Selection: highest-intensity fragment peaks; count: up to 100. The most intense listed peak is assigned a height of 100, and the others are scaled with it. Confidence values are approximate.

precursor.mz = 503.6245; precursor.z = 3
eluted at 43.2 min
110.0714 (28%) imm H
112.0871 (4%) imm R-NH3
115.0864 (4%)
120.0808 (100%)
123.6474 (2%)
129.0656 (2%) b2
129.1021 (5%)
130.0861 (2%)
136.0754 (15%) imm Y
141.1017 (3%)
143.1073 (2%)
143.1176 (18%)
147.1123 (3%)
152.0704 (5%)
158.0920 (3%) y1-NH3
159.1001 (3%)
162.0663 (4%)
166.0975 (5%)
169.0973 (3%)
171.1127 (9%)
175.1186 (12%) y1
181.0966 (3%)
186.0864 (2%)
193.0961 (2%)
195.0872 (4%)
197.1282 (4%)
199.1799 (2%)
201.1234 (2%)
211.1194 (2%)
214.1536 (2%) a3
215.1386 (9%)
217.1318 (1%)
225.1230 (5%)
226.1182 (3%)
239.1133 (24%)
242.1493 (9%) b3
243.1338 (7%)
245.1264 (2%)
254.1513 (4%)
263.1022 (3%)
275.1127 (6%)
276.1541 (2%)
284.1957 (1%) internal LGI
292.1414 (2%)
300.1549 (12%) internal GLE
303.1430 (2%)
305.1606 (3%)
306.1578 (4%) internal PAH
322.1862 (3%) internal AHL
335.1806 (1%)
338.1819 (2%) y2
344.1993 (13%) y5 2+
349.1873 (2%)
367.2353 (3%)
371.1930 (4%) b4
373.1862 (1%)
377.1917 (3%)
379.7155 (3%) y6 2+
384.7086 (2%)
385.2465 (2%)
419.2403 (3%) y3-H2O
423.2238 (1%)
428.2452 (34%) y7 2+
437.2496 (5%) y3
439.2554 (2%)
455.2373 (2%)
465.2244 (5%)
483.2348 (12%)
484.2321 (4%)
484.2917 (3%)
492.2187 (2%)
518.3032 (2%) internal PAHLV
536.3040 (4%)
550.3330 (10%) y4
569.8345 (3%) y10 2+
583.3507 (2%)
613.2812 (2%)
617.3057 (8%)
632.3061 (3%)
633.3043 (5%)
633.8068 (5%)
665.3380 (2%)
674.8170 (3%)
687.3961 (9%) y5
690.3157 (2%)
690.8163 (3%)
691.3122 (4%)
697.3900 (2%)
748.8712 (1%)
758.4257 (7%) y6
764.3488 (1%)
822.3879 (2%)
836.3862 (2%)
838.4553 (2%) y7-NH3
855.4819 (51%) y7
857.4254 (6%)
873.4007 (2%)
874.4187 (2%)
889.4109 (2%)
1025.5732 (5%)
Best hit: AGLELGIPAHLVYR
Match confidence: firm
Modifications: none
Chemical formula: C70H113N19O18
Calculated mass: 1507.8511 Da
Precursor error: +0.4 ppm
Explained intensity: 40%
Bond coverage: 10 of 13
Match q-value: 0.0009
Protein: GMP synthase [glutamine-hydrolyzing] (guaA, E6MDI1)
Organism: Pseudoramibacter alactolyticus
Precursor neutral mass: 1507.852 Da
Order not fixed by the main ion series: A1-G2, L5-I7

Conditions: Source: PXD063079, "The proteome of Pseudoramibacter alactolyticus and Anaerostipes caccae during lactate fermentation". The study covers Anaerostipes caccae and Pseudoramibacter alactolyticus. Sample conditions: material: cells; time: mid-exponential phase. The digest was prepared with trypsin. Setup: Q Exactive, HCD.